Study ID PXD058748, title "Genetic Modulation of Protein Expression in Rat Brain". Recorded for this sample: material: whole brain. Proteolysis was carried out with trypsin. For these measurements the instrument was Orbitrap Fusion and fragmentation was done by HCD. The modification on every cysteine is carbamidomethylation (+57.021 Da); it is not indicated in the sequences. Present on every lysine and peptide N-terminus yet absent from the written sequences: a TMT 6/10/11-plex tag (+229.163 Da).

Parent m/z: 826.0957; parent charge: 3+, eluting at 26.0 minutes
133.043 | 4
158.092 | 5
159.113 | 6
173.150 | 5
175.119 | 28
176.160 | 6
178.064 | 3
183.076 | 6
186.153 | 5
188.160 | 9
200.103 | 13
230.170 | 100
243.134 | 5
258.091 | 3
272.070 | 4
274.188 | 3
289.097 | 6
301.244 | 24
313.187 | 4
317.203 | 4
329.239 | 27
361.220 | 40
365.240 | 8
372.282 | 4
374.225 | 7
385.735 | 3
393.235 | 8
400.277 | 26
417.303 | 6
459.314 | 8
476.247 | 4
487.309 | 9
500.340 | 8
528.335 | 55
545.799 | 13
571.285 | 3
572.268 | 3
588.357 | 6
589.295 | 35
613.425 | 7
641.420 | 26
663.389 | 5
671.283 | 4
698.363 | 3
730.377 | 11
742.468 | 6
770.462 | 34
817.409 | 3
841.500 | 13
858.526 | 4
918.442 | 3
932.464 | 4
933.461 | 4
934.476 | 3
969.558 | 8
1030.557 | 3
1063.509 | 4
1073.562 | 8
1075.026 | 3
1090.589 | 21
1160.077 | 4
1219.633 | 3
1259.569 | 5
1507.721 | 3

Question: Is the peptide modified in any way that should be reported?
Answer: Modifications to report: none.

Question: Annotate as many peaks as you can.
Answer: 133.043 = C(cam) immonium, 158.092 = y1-NH3, 175.119 = y1, 200.103 = internal AQ, 230.170 = cleaved tag, 243.134 = internal LE, 258.091 = internal PC, 274.188 = y2, 289.097 = internal QC, 301.244 = a1, 313.187 = internal AQL, 329.239 = b1, 361.220 = y3, 372.282 = a2, 400.277 = b2, 476.247 = y4, 500.340 = a3, 528.335 = b3, 545.799 = y7(2+), 613.425 = a4, 641.420 = b4, 730.377 = internal PCKD, 742.468 = a5, 770.462 = b5, 817.409 = internal PCKDS, 841.500 = b6, 918.442 = y13(2+), 969.558 = b7, 1073.562 = y7-NH3, 1090.589 = y7, 1219.633 = y8, 1507.721 = y10

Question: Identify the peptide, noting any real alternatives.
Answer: VAQLEAQCQEPCKDSVR
Posterior probability: 99%

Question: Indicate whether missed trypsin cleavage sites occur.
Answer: The missed-cleavage count is 1, with no cut after K13.

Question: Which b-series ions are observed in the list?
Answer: b1, b2, b3, b4, b5, b6 and b7.